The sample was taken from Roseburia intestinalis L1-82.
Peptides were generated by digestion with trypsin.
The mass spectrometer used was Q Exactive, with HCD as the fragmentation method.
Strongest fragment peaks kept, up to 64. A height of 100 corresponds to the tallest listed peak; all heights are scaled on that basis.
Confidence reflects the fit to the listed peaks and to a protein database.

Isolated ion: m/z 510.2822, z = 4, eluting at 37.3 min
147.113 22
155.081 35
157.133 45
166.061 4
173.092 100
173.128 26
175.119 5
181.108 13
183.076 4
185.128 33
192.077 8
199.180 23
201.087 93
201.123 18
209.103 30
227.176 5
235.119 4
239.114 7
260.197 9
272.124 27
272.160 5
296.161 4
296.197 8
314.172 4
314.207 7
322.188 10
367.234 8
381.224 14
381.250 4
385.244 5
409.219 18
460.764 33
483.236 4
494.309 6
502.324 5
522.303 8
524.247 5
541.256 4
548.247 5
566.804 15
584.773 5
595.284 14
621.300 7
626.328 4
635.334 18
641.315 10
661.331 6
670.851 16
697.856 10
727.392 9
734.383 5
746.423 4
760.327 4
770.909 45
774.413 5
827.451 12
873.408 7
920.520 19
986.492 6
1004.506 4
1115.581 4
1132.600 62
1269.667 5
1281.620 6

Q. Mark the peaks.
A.
147.113,y1
157.133,int. AL-CO
173.092,a2
173.128,int. IS-CO
181.108,int. AH-CO
183.076,b2-H2O
185.128,int. AL
199.180,int. LI-CO
201.087,b2
201.123,int. IS
209.103,int. AH
227.176,int. LI
235.119,int. HP
260.197,y2
272.124,b3
272.160,int. SIA
296.161,int. EAL-H2O
296.197,int. LIS-H2O
314.172,int. EAL
314.207,int. LIS
322.188,int. IAH
385.244,int. ALIS
409.219,int. SIAH
460.764,y7²⁺
502.324,y4
548.247,int. FRDE
566.804,y9²⁺
626.328,y10-H2O²⁺
635.334,y10²⁺
670.851,y11²⁺
727.392,y12²⁺
760.327,int. PDFRDE
770.909,y13²⁺
827.451,y14²⁺
920.520,y7
1115.581,y9-NH3
1132.600,y9
1269.667,y10

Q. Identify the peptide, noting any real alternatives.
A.
#1 AEALISIAHPDFRDELIK (99%)

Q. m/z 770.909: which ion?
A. m/z 770.909 = y13²⁺; the last 13 residues (SIAHPDFRDELIK), charge 2+.

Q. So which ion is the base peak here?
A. m/z 173.092 is a2: the first 2 residues (AE), charge 1+, minus CO.